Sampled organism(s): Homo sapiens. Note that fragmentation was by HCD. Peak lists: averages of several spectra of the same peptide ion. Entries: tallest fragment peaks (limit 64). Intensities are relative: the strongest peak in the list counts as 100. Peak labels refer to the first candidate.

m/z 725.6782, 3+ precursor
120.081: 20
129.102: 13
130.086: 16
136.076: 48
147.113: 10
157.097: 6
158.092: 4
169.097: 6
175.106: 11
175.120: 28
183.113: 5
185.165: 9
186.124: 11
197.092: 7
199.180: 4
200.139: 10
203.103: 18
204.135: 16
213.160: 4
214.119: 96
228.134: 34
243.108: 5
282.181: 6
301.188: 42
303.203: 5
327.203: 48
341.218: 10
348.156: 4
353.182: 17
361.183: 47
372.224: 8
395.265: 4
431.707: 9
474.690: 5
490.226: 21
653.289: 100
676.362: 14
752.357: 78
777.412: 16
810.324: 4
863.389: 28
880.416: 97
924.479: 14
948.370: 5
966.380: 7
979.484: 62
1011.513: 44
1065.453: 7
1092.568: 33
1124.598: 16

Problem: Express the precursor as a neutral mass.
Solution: M = (m/z − 1.00728) × 3 = 2174.013 Da.

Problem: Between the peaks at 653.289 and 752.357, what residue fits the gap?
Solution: The difference is 99.068, which corresponds to valine (V), residue mass 99.068.

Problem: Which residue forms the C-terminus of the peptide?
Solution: Arginine, R.

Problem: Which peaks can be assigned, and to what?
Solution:
y1 175.120
y3 361.183
y4 490.226
y5 653.289
y6 752.357
y7 880.416
y8 979.484
y9 1092.568
b2 203.103
b7 810.324
y1-NH3 158.092
y7-NH3 863.389
y7-H2O++ 431.707
b3-H2O 348.156
b9-H2O 966.380
b10-H2O 1065.453
a2 175.106
int VL-CO 185.165
int VQ-CO 200.139
int VL 213.160
int VQ 228.134
int NQ 243.108
int VQV 327.203
int LVQ 341.218
imm(Y) 136.076

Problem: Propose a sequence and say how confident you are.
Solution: TTYSDNQSSVLVQVYEGER
Confidence in the match: 0.99

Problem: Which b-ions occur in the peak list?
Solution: b2 and b7.